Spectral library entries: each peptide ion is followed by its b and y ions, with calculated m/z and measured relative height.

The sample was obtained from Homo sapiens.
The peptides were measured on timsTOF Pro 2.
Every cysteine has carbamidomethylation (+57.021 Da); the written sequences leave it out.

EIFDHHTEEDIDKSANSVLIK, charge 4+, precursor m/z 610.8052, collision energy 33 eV
373.281 60% [y3+]
505.229 87% [b4+]
559.381 92% [y5+]
594.353 73% [y11++]
627.257 72% [b10++]
642.288 57% [b5+]
651.867 100% [y12++]
673.424 45% [y6+]
716.388 93% [y13++]
744.461 37% [y7+]
779.347 37% [b6+]
805.360 67% [b13++]
831.433 20% [y15++]
831.493 55% [y8+]
959.588 47% [y9+]
1009.437 33% [b8+]
1074.615 34% [y10+]

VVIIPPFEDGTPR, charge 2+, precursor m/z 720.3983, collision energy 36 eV
312.228 92% [b3+]
425.312 95% [b4+]
430.241 52% [y4+]
522.365 33% [b5+]
545.268 34% [y5+]
674.310 61% [y6+]
766.486 28% [b7+]
821.379 33% [y7+]
918.432 50% [y8+]
1015.484 100% [y9+]
1128.568 17% [y10+]
1241.652 27% [y11+]

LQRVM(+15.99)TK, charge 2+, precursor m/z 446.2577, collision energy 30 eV
395.196 67% [y3+]
398.251 37% [b3+]
494.264 72% [y4+]
644.355 30% [b5+]
650.365 29% [y5+]
745.403 100% [b6+]
778.424 54% [y6+]

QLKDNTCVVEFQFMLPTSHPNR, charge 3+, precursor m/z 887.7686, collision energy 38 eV
404.707 74% [y7++]
430.700 75% [b7++]
523.274 58% [y4+]
610.306 58% [y5+]
664.332 92% [y11++]
667.824 66% [b11++]
711.353 69% [y6+]
731.853 100% [b12++]
805.388 55% [b13++]
808.406 80% [y7+]
921.490 35% [y8+]
1052.531 40% [y9+]
1058.530 47% [b9+]

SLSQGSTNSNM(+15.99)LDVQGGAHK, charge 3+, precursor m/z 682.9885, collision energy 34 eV
284.172 63% [y2+]
288.155 66% [b3+]
412.230 69% [y4+]
469.252 88% [y5+]
473.235 46% [b5+]
560.267 66% [b6+]
593.288 100% [y11++]
597.310 93% [y6+]
696.379 76% [y7+]
744.349 10% [y14++]
811.406 52% [y8+]
816.376 51% [y16++]
880.405 58% [y17++]
923.921 61% [y18++]
924.490 44% [y9+]
1071.525 42% [y10+]
1185.568 27% [y11+]

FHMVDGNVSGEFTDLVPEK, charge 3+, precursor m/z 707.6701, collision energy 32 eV
373.208 100% [y3+]
401.171 62% [b7++]
416.175 54% [b3+]
472.277 46% [y4+]
474.755 58% [y8++]
494.221 43% [b9++]
515.244 96% [b4+]
585.361 52% [y5+]
587.253 79% [b11++]
611.304 77% [y11++]
630.270 34% [b5+]
660.838 37% [y12++]
687.292 49% [b6+]
700.388 50% [y6+]
768.825 95% [b14++]
801.335 83% [b7+]
801.435 53% [y7+]
874.901 44% [b16++]
900.403 53% [b8+]
948.504 49% [y8+]
987.435 26% [b9+]
1077.546 27% [y9+]
1134.568 45% [y10+]
1173.499 16% [b11+]
1221.600 30% [y11+]

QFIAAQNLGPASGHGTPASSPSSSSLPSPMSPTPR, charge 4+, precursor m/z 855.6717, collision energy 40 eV
272.172 69% [y2+]
389.218 41% [b3+]
393.202 76% [y7++]
460.255 42% [b4+]
485.245 72% [y9++]
531.293 41% [b5+]
585.303 33% [y11++]
659.351 35% [b6+]
688.345 39% [y6+]
773.394 26% [b7+]
775.889 49% [b16++]
785.397 40% [y7+]
872.429 33% [y8+]
886.928 34% [y18++]
943.500 34% [b9+]
946.966 26% [b20++]
969.482 100% [y9+]
1014.489 39% [y21++]
1111.529 37% [y23++]
1126.041 35% [b24++]
1226.099 35% [b26++]
1366.667 34% [b29++]

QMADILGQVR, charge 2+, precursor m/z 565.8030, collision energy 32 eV
331.143 100% [b3+]
459.267 39% [y4+]
572.352 40% [y5+]
685.436 33% [y6+]
800.462 42% [y7+]
871.500 37% [y8+]
1002.540 16% [y9+]

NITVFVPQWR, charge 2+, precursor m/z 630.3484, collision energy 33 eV
228.134 20% [b2+]
329.182 41% [b3+]
361.198 35% [y2+]
575.319 32% [b5+]
586.310 67% [y4+]
674.387 34% [b6+]
685.378 83% [y5+]
832.446 100% [y6+]
931.515 28% [y7+]
1032.562 31% [y8+]